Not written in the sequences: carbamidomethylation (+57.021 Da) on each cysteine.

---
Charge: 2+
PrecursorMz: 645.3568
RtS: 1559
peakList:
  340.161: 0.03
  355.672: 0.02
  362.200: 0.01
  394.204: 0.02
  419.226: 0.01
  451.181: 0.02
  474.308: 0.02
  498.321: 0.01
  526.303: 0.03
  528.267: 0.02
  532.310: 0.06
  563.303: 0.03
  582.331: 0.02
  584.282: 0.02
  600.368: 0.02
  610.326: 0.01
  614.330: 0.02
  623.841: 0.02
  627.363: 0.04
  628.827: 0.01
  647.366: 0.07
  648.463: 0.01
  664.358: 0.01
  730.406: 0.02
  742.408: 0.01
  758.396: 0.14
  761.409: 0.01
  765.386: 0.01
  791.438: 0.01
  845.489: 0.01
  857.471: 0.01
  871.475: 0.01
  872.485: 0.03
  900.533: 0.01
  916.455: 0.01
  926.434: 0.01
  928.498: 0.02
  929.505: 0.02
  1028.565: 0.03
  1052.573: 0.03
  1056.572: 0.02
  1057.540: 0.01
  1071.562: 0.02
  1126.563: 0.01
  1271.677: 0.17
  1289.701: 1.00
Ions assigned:
362.200  y3+ +QSK
419.226  y4+ +G
532.310  y5+ +I
526.303  b5+
627.363  b6+ +T
758.396  b7+ +M
871.475  b8+ +I
928.498  b9+ +G
1056.572  b10+ +Q
610.326  b6-NH3+
1126.563  b11-NH3+
563.303  b11-H2O++
730.406  a7+
1028.565  a10+
1289.701  parent+
Likeliest peptide: RINAATMIGQSK
Certainty: very high, 99%
Modified residues: none
Formula: C53H96N18O17S
Theoretical neutral mass: 1288.6922 Da
Error: +5.3 ppm
Share of listed intensity explained: 66%
Bonds covered: 6 of 11
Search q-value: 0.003
Neutral mass: 1288.699 Da
Peptide ends: one end was not made by the enzyme
Order not fixed by the main ion series: R1-A5, S11-K12

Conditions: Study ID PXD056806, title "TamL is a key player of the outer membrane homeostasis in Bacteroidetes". Sample organism: Flavobacterium johnsoniae. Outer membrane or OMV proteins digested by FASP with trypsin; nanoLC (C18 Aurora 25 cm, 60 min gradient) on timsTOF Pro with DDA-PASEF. Sample details: medium: CYE medium. Digestion was done with trypsin. Instrument of acquisition: timsTOF Pro.